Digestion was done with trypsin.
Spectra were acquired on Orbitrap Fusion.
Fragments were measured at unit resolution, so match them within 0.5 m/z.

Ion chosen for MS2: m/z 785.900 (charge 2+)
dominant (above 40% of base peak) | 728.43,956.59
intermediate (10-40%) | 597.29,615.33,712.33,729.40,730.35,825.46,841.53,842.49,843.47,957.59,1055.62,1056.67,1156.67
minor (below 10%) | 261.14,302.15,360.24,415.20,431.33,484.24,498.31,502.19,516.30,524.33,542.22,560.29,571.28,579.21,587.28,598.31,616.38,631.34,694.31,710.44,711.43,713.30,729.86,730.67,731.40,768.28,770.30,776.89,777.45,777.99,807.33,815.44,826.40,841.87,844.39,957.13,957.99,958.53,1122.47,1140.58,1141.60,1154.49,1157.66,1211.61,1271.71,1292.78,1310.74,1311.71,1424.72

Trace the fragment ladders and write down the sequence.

The neutral mass is 1569.785 Da for the 2+ precursor at m/z 785.900.

With water plus a proton (19.018) as the starting point, the y ladder from the C-terminus reads:
y2 261.14: +242.12 = perhaps E + L/I, or K/Q + N (order unknown)
y3 360.24: +99.10 = V
y4 431.33: +71.09 = A
y5 560.29: +128.96 = E
y6 631.34: +71.05 = A
y7 728.43: +97.09 = P
y8 841.53: +113.10 = L/I
y9 956.59: +115.06 = D
y10 1055.62: +99.03 = V
y11 1156.67: +101.05 = T
y12 1271.71: +115.04 = D
How far from the last y ion to MH+? 299.08 = perhaps L/I + W (order unknown)

Take a proton (1.007) as the start and read the b series from the N-terminus:
b? 415.20: +414.19 = an open gap
b? 516.30: +101.10 = T
b? 615.33: +99.03 = V
b? 843.47: +228.14 = perhaps D + L/I, or E + V, or M + P, or N + N (order unknown)
b? 1140.58: +297.11 = an open gap
b? 1211.61: +71.03 = A
b? 1310.74: +99.13 = V
b? 1424.72: +113.98 = N
What remains between the final b ion and the whole peptide (MH+, less water)? 128.06 = K/Q

That gives [gap 299.08]DTVDLPAEAVN(K/Q); these steps do not settle the rest. Any L could be I.

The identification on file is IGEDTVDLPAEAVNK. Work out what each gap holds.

Gap 299.08 -> IGE (299.148)
Peptide mass: 1569.789 Da (calculated).

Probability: 99%
Identified fragments:
mz,ion
261.14,y2
360.24,y3
415.20,b4
431.33,y4
498.31,b5-H2O
516.30,b5
560.29,y5
587.28,a6
597.29,b6-H2O
615.33,b6
616.38,b6 isotope
631.34,y6
710.44,y7-H2O
711.43,y7-NH3
712.33,b7-H2O
713.30,b7-H2O isotope
728.43,y7
729.40,y7 isotope
776.89,precursor-H2O++
815.44,a8
825.46,b8-H2O
826.40,b8-H2O isotope
841.53,y8
843.47,b8
844.39,b8 isotope
956.59,y9
1055.62,y10
1056.67,y10 isotope
1140.58,b11
1141.60,b11 isotope
1156.67,y11
1157.66,y11 isotope
1211.61,b12
1271.71,y12
1292.78,b13-H2O
1310.74,b13
1311.71,b13 isotope
1424.72,b14